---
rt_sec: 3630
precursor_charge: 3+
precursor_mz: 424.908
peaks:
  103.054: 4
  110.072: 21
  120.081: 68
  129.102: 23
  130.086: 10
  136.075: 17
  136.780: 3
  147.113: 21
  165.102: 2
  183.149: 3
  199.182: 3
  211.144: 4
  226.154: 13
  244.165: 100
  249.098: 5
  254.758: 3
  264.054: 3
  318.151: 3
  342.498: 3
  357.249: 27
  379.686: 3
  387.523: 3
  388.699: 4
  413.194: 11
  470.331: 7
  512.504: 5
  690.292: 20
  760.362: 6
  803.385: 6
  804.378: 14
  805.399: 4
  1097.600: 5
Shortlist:
#1 FQHYNIILPK	very high
Mods: none
Formula: C62H93N15O14
Theoretical neutral mass: 1271.7026 Da
Bond coverage: 6 of 9
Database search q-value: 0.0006
Protein: Sex-regulated protein janus-B (ocn, Q9Y170)
Location: 132-141
Precursor neutral mass: 1271.702 Da
Assigned peaks: 147.113 y1 | 244.165 y2 | 357.249 y3 | 470.331 y4 | 413.194 b3 | 690.292 b5 | 803.385 b6 | 129.102 y1-H2O | 130.086 y1-NH3 | 226.154 y2-H2O | 183.149 int. LP-CO | 211.144 int. LP | 110.072 H immonium | 120.081 F immonium | 136.075 Y immonium

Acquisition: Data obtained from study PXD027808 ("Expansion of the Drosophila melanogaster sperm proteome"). Source species: Drosophila melanogaster. The sample: strain: w1118; material: sperm from seminal vesicles; time: 7 days old; medium: cornmeal medium. Digestion enzyme: trypsin. Data acquired on Q Exactive.